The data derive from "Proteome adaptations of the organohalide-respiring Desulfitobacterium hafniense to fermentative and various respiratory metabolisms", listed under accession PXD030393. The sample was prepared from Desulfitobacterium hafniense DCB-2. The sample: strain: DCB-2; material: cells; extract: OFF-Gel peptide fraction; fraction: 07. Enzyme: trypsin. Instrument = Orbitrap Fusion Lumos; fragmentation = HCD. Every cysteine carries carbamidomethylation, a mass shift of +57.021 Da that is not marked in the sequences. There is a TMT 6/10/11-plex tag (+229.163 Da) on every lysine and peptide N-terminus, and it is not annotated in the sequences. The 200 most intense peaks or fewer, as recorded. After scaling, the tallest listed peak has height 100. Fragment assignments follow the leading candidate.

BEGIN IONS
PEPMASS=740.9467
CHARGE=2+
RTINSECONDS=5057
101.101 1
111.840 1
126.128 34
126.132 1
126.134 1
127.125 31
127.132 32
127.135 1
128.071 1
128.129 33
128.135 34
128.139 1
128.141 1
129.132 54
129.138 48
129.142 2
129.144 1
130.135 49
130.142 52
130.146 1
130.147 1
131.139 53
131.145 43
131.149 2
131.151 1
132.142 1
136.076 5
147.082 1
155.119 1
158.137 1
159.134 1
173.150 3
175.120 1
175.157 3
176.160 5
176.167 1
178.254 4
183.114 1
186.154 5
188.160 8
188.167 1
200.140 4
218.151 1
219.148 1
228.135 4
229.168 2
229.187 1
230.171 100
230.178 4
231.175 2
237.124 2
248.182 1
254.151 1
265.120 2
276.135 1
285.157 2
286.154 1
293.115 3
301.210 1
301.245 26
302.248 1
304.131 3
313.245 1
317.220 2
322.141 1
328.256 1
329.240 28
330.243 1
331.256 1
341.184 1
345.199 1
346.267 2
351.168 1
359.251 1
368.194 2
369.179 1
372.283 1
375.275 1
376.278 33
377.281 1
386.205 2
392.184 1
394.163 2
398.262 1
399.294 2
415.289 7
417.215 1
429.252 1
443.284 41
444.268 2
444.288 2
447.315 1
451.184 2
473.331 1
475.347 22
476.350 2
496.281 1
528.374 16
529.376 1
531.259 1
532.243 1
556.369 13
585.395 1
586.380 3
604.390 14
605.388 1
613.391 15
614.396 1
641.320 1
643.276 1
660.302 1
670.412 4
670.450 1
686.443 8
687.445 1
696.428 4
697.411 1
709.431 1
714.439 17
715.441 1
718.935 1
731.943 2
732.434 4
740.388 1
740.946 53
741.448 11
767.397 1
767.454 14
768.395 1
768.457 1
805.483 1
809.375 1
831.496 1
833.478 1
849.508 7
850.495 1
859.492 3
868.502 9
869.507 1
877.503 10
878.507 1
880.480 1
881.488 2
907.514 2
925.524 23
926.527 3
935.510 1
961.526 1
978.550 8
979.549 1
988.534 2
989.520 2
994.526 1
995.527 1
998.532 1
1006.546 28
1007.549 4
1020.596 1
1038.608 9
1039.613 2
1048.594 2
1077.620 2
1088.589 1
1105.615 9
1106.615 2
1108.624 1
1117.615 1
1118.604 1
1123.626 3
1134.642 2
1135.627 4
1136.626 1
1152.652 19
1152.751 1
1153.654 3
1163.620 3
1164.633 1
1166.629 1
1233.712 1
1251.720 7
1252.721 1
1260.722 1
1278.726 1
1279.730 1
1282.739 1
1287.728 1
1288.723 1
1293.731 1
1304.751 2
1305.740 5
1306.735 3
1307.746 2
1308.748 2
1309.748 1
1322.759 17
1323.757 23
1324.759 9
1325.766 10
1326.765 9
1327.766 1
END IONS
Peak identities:
126.128	reporter ion
126.132	reporter ion
126.134	reporter ion
127.125	reporter ion
127.132	reporter ion
127.135	reporter ion
128.129	reporter ion
128.135	reporter ion
128.139	reporter ion
128.141	reporter ion
129.132	reporter ion
129.138	reporter ion
129.142	reporter ion
129.144	reporter ion
130.135	reporter ion
130.142	reporter ion
130.146	reporter ion
130.147	reporter ion
131.139	reporter ion
131.145	reporter ion
131.149	reporter ion
131.151	reporter ion
136.076	immonium Y
200.140	internal NL-CO
228.135	internal NL
230.171	intact tag
231.175	intact tag isotope
237.124	internal TY-CO
265.120	internal TY
285.157	internal NLG
293.115	internal YE
301.245	a1+
302.248	a1+ isotope
304.131	internal GTY-H2O
322.141	internal GTY
329.240	b1+
330.243	b1+ isotope
359.251	y1-NH3+
376.278	y1+
377.281	y1+ isotope
386.205	internal NLGT
392.184	internal YEV
394.163	internal TYE
415.289	a2+
443.284	b2+
444.288	b2+ isotope
451.184	internal GTYE
475.347	y2+
476.350	y2+ isotope
528.374	a3+
529.376	a3+ isotope
556.369	b3+
585.395	a4+
586.380	y3-H2O+
604.390	y3+
605.388	y3+ isotope
613.391	b4+
614.396	b4+ isotope
686.443	a5+
687.445	a5+ isotope
696.428	b5-H2O+
697.411	b5-NH3+
714.439	b5+
715.441	b5+ isotope
731.943	precursor-H2O++
732.434	precursor-NH3++
740.946	precursor++
741.448	precursor++ isotope
767.454	y4+
768.457	y4+ isotope
849.508	a6+
850.495	y5-H2O+
859.492	b6-H2O+
868.502	y5+
869.507	y5+ isotope
877.503	b6+
878.507	b6+ isotope
907.514	y6-H2O+
925.524	y6+
926.527	y6+ isotope
978.550	a7+
979.549	a7+ isotope
988.534	b7-H2O+
989.520	b7-NH3+
1006.546	b7+
1007.549	b7+ isotope
1020.596	y7-H2O+
1038.608	y7+
1039.613	y7+ isotope
1077.620	a8+
1088.589	b8-NH3+
1105.615	b8+
1106.615	b8+ isotope
1134.642	y8-H2O+
1135.627	y8-NH3+
1136.626	y8-NH3+ isotope
1152.652	y8+
1153.654	y8+ isotope
Call: VNLGTYEVK, probability 99%
Bond coverage: 8 of 8 | From protein: Methionine aminopeptidase (map, B8G1Y8) | Residues: 204-212 | Measured neutral mass: 1479.879 Da | Residues the ladder does not order: none